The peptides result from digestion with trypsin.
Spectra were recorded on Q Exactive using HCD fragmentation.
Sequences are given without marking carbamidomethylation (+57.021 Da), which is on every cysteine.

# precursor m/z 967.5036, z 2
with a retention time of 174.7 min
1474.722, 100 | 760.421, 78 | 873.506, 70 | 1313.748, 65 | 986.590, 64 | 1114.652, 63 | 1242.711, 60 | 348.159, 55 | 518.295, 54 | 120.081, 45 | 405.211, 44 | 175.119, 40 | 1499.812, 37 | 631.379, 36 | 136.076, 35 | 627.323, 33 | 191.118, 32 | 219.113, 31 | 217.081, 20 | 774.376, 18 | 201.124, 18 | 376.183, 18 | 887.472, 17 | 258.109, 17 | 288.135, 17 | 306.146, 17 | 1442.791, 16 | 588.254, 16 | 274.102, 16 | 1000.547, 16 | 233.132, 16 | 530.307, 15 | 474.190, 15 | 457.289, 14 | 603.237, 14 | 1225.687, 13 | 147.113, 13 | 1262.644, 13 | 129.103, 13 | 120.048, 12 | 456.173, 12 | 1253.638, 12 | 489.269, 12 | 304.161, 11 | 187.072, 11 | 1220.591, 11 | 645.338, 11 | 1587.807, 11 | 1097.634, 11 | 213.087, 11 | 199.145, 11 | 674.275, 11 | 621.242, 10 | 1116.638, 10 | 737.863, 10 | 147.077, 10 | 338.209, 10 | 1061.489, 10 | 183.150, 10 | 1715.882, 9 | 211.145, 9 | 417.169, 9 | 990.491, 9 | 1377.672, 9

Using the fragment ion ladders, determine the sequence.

Precursor at m/z 967.5036 and 2+, hence neutral mass 1932.993 Da.

We read the y series from the C-terminus, starting from water plus a proton (19.018):
y1 175.119: +156.101 = R
y2 304.161: +129.042 = E
y3 405.211: +101.050 = T
y4 518.295: +113.084 = L/I
y5 631.379: +113.084 = L/I
y6 760.421: +129.042 = E
y7 873.506: +113.085 = L/I
y8 986.590: +113.084 = L/I
y9 1114.652: +128.062 = Q
y10 1242.711: +128.059 = Q
y11 1313.748: +71.037 = A
y12 1442.791: +129.043 = E
y13 1499.812: +57.021 = G
y15 1715.882: +216.070 = a gap (could be D + T, or E + S, in either order)
End of the y ladder to MH+: 218.12 = a gap (could be A + F, in either order)

b series (read from the N-terminus; start 1.007, a proton):
b2 219.113: +218.106 = a gap (could be A + F, in either order)
b3 306.146: +87.033 = S
b 1061.489: +755.343 = residues left unassigned

From b 306.146, y 1499.812 and the neutral mass: 129.05 = E

Partial sequence: [218.106]SEGEAQQLLELLTER. I and L are not distinguished.

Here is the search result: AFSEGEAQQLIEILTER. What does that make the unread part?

- AF: calculated 218.106, observed 218.106
Whole peptide: calculated 1932.979 Da, measured 1932.993.

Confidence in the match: very likely
Matched peaks:
ion	m/z
y1	175.119
y2	304.161
y3	405.211
y4	518.295
y5	631.379
y6	760.421
y7	873.506
y8	986.590
y9	1114.652
y10	1242.711
y11	1313.748
y12	1442.791
y13	1499.812
y15	1715.882
b2	219.113
b3	306.146
b10	1061.489
y10-NH3	1225.687
b3-H2O	288.135
b6-H2O	603.237
b7-H2O	674.275
a2	191.118
int. EG	187.072
int. SE	217.081
int. GEA	258.109
int. SEG	274.102
imm(F)	120.081